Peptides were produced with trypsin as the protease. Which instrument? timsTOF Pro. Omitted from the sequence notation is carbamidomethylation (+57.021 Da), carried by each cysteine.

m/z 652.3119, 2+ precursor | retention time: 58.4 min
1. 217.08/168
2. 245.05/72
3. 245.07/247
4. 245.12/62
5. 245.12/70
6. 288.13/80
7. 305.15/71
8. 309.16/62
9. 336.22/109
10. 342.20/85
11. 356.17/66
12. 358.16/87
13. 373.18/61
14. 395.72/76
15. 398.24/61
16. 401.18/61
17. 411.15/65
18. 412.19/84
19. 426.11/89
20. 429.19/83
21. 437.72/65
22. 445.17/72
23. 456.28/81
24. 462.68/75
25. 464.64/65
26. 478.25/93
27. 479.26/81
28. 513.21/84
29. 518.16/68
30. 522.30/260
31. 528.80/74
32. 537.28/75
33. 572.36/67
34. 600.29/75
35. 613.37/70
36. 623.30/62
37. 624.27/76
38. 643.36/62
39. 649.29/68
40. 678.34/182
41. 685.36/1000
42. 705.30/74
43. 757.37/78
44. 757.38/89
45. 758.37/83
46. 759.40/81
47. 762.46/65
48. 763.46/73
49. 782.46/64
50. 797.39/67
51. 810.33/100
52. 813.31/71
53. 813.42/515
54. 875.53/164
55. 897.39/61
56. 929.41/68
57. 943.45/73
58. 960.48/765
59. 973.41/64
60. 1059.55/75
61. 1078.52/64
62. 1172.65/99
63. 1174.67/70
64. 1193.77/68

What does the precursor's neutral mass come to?
The expression (m/z − 1.00728) × 2 evaluates to 1302.609 Da.

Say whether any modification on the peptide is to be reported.
No, none.

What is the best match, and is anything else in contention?
DEVFQYFISR - confident, 99%

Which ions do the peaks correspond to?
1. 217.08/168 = a2
2. 245.05/72 = none
3. 245.07/247 = b2
4. 245.12/62 = none
5. 245.12/70 = y2-NH3
6. 288.13/80 = none
7. 305.15/71 = none
8. 309.16/62 = none
9. 336.22/109 = none
10. 342.20/85 = none
11. 356.17/66 = none
12. 358.16/87 = none
13. 373.18/61 = none
14. 395.72/76 = none
15. 398.24/61 = none
16. 401.18/61 = none
17. 411.15/65 = none
18. 412.19/84 = none
19. 426.11/89 = none
20. 429.19/83 = none
21. 437.72/65 = none
22. 445.17/72 = none
23. 456.28/81 = none
24. 462.68/75 = none
25. 464.64/65 = none
26. 478.25/93 = none
27. 479.26/81 = none
28. 513.21/84 = none
29. 518.16/68 = none
30. 522.30/260 = y4
31. 528.80/74 = none
32. 537.28/75 = none
33. 572.36/67 = none
34. 600.29/75 = none
35. 613.37/70 = none
36. 623.30/62 = none
37. 624.27/76 = none
38. 643.36/62 = none
39. 649.29/68 = none
40. 678.34/182 = none
41. 685.36/1000 = y5
42. 705.30/74 = none
43. 757.37/78 = none
44. 757.38/89 = none
45. 758.37/83 = none
46. 759.40/81 = none
47. 762.46/65 = none
48. 763.46/73 = none
49. 782.46/64 = none
50. 797.39/67 = none
51. 810.33/100 = none
52. 813.31/71 = none
53. 813.42/515 = y6
54. 875.53/164 = none
55. 897.39/61 = none
56. 929.41/68 = b7
57. 943.45/73 = y7-NH3
58. 960.48/765 = y7
59. 973.41/64 = none
60. 1059.55/75 = y8
61. 1078.52/64 = none
62. 1172.65/99 = none
63. 1174.67/70 = none
64. 1193.77/68 = none

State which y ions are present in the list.
y4, y5, y6, y7 and y8.